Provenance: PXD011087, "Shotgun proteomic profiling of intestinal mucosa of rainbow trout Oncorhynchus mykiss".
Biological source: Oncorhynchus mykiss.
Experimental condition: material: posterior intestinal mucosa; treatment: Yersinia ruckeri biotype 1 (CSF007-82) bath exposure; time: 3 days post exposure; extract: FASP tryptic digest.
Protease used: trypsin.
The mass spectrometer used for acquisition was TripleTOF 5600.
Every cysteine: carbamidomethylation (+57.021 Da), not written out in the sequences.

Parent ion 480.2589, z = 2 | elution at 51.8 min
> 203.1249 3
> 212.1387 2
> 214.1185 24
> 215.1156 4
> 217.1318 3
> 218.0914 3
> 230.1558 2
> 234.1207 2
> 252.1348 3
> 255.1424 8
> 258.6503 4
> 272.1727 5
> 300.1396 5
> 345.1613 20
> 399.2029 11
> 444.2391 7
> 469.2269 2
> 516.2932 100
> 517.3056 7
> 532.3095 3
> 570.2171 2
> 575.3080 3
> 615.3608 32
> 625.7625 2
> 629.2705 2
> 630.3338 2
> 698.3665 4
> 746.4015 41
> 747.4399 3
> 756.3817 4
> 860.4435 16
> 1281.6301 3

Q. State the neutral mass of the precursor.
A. 958.503 Da, which is the difference m/z − 1.00728 multiplied by 2.

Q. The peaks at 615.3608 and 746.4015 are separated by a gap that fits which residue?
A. Subtraction gives 131.0407, which matches the residue mass of methionine (M) (131.0405).

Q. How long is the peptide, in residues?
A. Number of residues: 8.

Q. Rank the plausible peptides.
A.
#1 NVMVPFPR - near certain

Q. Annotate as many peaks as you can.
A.
mz,ion
214.12,b2
255.14,y2-NH3
258.65,y4++
272.17,y2
345.16,b3
516.29,y4
615.36,y5
746.40,y6